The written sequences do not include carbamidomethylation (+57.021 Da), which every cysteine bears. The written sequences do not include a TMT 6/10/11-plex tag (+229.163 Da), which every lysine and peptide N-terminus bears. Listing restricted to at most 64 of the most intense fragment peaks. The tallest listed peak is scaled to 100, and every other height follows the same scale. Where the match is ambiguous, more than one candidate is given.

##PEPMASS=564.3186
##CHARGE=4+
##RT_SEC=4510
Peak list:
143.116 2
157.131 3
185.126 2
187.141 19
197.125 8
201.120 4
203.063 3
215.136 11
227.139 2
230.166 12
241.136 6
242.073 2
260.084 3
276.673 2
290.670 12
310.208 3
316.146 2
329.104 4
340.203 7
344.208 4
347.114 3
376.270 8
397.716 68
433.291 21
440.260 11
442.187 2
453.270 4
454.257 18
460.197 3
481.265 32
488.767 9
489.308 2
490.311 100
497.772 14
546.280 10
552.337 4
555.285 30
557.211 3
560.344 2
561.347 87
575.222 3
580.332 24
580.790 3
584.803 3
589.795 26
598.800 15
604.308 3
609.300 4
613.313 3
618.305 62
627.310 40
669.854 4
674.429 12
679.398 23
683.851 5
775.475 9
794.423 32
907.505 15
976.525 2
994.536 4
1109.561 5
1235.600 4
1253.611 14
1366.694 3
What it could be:
#1 NHVVDISDSGLITIAGGK (confidence 0.99)
Modified residues: only the fixed ones; Monoisotopic mass: 2253.2734 Da; Cleavages seen: 17 of 17; Protein match: Glycerol-3-phosphate dehydrogenase, mitochondrial (Gpd2, Q64521)
Peak identities: [(490.311, "y3"), (561.347, "y4"), (397.716, "b5²⁺"), (618.305, "b10-H2O²⁺"), (627.310, "b10²⁺"), (481.265, "b2"), (794.423, "b5"), (555.285, "b8²⁺"), (589.795, "b9-H2O²⁺"), (580.332, "b3"), (679.398, "b4"), (433.291, "y2"), (187.141, "int(IT-CO)"), (454.257, "b6²⁺"), (598.800, "b9²⁺"), (907.505, "b6"), (1253.611, "b10"), (497.772, "b7²⁺"), (674.429, "y5"), (290.670, "b3²⁺"), (230.166, "tag ion"), (215.136, "int(IT)"), (546.280, "b8-H2O²⁺"), (775.475, "y6"), (488.767, "b7-H2O²⁺"), (197.125, "int(IT-H2O)"), (376.270, "y1"), (340.203, "b4²⁺"), (241.136, "b2²⁺"), (683.851, "b11²⁺"), (1109.561, "b8"), (1235.600, "b10-H2O"), (994.536, "b7"), (552.337, "a3"), (453.270, "a2"), (344.208, "b1"), (201.120, "int(IS)"), (1366.694, "b11"), (347.114, "int(SDSG)"), (157.131, "int(IA-CO)"), (203.063, "int(SD)"), (260.084, "int(DSG)"), (976.525, "b7-H2O"), (185.126, "int(IA)"), (316.146, "int(DIS)"), (242.073, "int(DSG-H2O)")]

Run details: Sample organism: Mus musculus. Digestion enzyme: trypsin. Which instrument and fragmentation? Orbitrap Exploris 240 and HCD.